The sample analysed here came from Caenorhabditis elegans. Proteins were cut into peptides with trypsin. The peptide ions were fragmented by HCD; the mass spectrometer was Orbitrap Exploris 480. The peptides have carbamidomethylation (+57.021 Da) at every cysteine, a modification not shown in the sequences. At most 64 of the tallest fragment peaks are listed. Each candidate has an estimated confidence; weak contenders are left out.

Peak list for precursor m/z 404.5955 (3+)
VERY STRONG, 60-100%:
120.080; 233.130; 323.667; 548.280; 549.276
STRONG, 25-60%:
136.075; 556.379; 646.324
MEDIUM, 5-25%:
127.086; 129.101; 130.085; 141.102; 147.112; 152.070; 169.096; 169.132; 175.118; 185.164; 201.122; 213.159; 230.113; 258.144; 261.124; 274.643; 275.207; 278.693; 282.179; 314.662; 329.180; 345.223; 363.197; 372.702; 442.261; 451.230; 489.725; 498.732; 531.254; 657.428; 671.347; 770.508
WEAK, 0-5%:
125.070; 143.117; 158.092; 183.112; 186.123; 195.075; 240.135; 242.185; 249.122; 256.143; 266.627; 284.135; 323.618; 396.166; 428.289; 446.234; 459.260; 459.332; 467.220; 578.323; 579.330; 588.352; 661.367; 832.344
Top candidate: TQVLITPAIKK
Est. probability: 90%
PTMs: none
Calculated monoisotopic mass: 1210.7649 Da
Error: -0.2 ppm
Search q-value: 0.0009
Neutral mass: 1210.765 Da
Ions assigned:
129.10 → y1-H2O
130.09 → y1-NH3
147.11 → y1
230.11 → b2
275.21 → y2
278.69 → y5²⁺
329.18 → b3
442.26 → b4
459.33 → y4
556.38 → y5
657.43 → y6
770.51 → y7